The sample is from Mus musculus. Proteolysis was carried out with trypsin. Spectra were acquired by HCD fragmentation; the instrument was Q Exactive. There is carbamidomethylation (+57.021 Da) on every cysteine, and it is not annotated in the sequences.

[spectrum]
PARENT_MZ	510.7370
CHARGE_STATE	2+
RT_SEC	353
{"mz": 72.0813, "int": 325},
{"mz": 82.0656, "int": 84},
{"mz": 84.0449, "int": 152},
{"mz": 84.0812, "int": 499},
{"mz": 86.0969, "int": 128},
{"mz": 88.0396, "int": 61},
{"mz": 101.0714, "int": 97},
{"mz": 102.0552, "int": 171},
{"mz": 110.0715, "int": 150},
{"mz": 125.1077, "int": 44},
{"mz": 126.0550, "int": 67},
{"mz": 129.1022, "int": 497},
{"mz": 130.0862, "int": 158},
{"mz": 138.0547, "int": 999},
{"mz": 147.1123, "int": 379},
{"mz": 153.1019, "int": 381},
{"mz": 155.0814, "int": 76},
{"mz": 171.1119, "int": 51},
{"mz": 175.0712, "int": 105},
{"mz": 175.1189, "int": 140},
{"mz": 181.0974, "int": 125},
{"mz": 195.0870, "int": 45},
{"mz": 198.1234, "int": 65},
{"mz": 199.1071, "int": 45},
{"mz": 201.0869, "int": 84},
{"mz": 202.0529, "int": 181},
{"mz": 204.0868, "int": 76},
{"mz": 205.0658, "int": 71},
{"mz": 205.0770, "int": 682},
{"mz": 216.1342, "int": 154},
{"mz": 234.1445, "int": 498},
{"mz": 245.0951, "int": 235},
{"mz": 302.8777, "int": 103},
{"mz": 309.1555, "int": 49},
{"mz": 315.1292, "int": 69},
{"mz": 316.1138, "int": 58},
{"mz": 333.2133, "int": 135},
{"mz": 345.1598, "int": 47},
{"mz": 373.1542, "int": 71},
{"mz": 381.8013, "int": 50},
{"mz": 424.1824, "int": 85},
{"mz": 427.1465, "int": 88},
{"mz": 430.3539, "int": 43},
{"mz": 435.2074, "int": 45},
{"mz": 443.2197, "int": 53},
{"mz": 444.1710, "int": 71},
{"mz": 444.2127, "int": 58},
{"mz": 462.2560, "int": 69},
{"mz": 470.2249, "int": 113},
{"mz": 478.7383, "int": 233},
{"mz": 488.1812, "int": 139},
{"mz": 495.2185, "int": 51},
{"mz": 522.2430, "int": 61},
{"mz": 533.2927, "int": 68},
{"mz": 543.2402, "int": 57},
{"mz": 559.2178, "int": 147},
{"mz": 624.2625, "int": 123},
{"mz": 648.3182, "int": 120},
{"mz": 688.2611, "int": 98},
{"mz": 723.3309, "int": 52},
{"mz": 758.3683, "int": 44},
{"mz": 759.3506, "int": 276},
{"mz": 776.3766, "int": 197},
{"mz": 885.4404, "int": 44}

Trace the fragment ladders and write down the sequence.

Taking the precursor at m/z 510.7370 with its charge of 2+, we get a neutral mass of 1019.459 Da.

y fragments, read from the C-terminus, starting with one water and one proton (19.018):
y1 147.1123: +128.0945 = K
y2 234.1445: +87.0322 = S
y3 333.2133: +99.0688 = V
y4 462.2560: +129.0427 = E
y5 533.2927: +71.0367 = A
y6 648.3182: +115.0255 = D
y7 776.3766: +128.0584 = Q
Interval from the last y ion to the full peptide (MH+): 244.09 = a mass that would fit M(+15.99) + P

b fragments, read from the N-terminus, starting with one proton (1.007):
b2 245.0951: +244.0878 = a mass that would fit D + E, or M(+15.99) + P
b3 373.1542: +128.0591 = Q
b4 488.1812: +115.0270 = D
b5 559.2178: +71.0366 = A
b6 688.2611: +129.0433 = E
Between the last b ion and the whole peptide (MH+ - H2O): 314.20 = a gap, left open

Together the steps give [244.0878]QDAEVSK, with each open stretch written as its mass.

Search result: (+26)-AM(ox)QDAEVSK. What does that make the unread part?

(+26)-AM(ox) weighs 244.088, for the gap of 244.0878.
The peptide's calculated mass is 1019.459 Da.

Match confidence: probable
Peaks accounted for: imm(V) at 72.08; imm(E-H2O) at 84.04; imm(K-NH3) at 84.08; imm(D) at 88.04; imm(Q) at 101.07; imm(E) at 102.06; y1-H2O at 129.10; y1-NH3 at 130.09; y1 at 147.11; b2-CH4SO at 181.10; y2-H2O at 216.13; y2 at 234.14; b2 at 245.10; b3-CH4SO at 309.16; int. QDA at 315.13; int. DAE at 316.11; y3 at 333.21; a3 at 345.16; b3 at 373.15; b4-CH4SO at 424.18; int. QDAE at 444.17; y4 at 462.26; prec-CH4SO 2+ at 478.74; b4 at 488.18; b5-CH4SO at 495.22; y5 at 533.29; b5 at 559.22; b6-CH4SO at 624.26; y6 at 648.32; b6 at 688.26; b7-CH4SO at 723.33; y7-H2O at 758.37; y7-NH3 at 759.35; y7 at 776.38